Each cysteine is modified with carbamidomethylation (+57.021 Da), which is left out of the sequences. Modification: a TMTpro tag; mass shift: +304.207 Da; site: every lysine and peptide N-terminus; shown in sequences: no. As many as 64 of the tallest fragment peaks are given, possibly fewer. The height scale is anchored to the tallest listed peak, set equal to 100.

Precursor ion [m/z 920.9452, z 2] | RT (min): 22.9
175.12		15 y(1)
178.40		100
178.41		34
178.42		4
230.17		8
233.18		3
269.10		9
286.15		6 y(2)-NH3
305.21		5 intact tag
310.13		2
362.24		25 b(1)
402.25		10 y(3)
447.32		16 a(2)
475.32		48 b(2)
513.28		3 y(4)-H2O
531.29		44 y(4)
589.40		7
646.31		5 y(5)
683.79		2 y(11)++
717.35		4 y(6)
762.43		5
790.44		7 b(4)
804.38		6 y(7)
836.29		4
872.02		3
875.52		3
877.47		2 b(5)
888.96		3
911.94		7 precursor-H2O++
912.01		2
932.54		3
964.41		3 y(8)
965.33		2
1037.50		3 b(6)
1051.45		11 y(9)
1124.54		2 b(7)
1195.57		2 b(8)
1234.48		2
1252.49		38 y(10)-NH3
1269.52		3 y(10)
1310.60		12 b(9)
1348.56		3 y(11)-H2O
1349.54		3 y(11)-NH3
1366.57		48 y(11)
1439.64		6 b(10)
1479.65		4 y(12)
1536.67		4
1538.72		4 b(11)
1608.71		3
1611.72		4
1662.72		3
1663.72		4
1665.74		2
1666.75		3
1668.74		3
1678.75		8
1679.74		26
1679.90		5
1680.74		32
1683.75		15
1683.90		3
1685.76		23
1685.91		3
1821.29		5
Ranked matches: {"GLPW[Dioxidation]SCSADEVQR": 0.90}
Mods: dioxidation on W4
Chemical formula: C71[13C]7H122N20[15N]2O27S
Calculated mass: 1839.8746 Da
Precursor mass error: +0.7 ppm
Bond coverage: 12 of 12
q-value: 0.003
Source protein: Heterogeneous nuclear ribonucleoprotein H (HNRNPH1, P31943)
Protein's organism: Homo sapiens
Neutral mass: 1839.876 Da

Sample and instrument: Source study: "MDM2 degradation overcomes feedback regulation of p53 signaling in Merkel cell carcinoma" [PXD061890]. The biological material was derived from Homo sapiens. The study tests whether degrading MDM2 (KTX-049, KT-253) activates p53 more potently than inhibiting it (DS-3032) in Merkel cell carcinoma. In this dataset, virus-positive MCC cell lines MKL-1 and WaGa were treated in triplicate with DMSO, KTX-049 or DS-3032 for 1 or 24 h. Their proteomes were profiled by TMT multiplexing, with each run being one fraction of a cell-line plex. Digest: trypsin. Fragmentation by HCD; spectra measured on Orbitrap Fusion Lumos.